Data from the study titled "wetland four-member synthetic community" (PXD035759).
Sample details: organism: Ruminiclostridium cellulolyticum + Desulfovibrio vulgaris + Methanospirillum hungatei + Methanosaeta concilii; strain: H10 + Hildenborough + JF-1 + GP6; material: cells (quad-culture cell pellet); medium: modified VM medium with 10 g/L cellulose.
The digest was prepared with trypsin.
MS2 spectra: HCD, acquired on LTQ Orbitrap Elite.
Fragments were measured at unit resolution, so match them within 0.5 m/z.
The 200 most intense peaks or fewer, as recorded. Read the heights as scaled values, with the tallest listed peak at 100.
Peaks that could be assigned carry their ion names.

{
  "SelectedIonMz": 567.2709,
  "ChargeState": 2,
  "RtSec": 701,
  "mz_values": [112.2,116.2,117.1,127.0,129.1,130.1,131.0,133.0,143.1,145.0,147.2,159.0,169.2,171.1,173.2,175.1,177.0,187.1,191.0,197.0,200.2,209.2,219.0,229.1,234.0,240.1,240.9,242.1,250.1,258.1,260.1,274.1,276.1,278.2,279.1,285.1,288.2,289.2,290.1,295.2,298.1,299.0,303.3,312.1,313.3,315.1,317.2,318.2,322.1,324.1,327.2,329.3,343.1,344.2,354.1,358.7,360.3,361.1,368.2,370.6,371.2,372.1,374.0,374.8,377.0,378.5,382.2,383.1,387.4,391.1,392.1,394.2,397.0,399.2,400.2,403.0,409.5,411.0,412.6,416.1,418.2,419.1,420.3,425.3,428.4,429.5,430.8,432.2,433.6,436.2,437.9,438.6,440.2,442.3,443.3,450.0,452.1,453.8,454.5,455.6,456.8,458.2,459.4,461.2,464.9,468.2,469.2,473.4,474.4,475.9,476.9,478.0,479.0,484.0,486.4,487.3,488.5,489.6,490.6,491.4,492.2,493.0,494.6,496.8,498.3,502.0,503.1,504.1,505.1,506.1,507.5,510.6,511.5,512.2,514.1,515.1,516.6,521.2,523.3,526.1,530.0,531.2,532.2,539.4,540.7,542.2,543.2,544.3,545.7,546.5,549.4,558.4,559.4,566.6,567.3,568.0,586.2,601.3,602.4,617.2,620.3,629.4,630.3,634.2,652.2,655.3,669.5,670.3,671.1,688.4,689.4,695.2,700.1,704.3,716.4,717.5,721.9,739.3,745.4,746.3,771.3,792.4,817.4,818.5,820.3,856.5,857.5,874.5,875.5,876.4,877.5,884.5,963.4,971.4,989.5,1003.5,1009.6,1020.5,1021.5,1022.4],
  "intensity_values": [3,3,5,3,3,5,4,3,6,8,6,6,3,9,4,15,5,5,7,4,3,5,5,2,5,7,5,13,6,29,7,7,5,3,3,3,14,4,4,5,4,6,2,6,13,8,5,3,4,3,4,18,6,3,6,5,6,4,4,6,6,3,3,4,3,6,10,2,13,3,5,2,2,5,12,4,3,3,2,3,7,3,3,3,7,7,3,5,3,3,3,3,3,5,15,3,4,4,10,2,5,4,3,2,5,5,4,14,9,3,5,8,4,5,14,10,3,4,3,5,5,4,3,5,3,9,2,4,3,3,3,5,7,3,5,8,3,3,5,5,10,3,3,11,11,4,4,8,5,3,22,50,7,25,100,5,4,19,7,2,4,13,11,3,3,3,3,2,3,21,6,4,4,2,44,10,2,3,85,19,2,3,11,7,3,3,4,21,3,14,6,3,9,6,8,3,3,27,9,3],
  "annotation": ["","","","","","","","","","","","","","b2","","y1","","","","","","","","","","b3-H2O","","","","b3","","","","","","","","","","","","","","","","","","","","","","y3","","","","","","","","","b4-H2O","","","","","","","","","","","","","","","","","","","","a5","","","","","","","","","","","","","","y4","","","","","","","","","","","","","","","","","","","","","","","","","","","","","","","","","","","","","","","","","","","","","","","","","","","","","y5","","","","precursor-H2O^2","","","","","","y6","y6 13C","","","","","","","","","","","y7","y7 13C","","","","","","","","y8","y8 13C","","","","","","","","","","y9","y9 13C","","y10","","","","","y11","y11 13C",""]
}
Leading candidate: IGSMGSGTNPGR [0.99]
Mods: none
Formula: C44H76N16O17S
Calculated mass: 1132.5295 Da
Error: -2.0 ppm
Bonds covered: 10 of 11
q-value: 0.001
From protein: Large ribosomal subunit protein uL3 (rplC, B8I7X9)
Taxon: Ruminiclostridium cellulolyticum